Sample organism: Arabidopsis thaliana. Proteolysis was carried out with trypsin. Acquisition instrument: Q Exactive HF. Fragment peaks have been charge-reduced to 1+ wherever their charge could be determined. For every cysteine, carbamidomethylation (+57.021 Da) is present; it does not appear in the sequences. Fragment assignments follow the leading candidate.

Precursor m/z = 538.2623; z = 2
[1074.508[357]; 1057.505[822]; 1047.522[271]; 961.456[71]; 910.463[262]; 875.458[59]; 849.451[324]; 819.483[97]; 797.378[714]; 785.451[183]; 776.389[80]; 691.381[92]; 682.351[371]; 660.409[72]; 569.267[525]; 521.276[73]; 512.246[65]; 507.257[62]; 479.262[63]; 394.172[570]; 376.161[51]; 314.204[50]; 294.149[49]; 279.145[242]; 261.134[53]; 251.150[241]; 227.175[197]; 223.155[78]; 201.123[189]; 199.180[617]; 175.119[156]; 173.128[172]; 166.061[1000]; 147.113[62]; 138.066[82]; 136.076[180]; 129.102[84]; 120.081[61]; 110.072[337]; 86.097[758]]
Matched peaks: 166.061 = b1 | 86.097 = Imm-L/I | 797.378 = y7 | 394.172 = b3 | 569.267 = y5 | 682.351 = y6 | 110.072 = Imm-H | 910.463 = y8 | 279.145 = b2 | 251.150 = a2 | 136.076 = Imm-Y | 175.119 = y1 | 138.066 = a1 | 512.246 = y4 | 479.262 = a4 | 507.257 = b4 | 261.134 = b2-H2O | 376.161 = b3-H2O
ID: (fo)-HLDIGSSYR, probability 0.90
Precursor mass error: +0.6 ppm | Share of listed intensity explained: 59% | Backbone bonds with an ion: 6 of 8 | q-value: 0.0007 | Precursor neutral mass: 1074.510 Da | Order not fixed by the main ion series: S6-Y8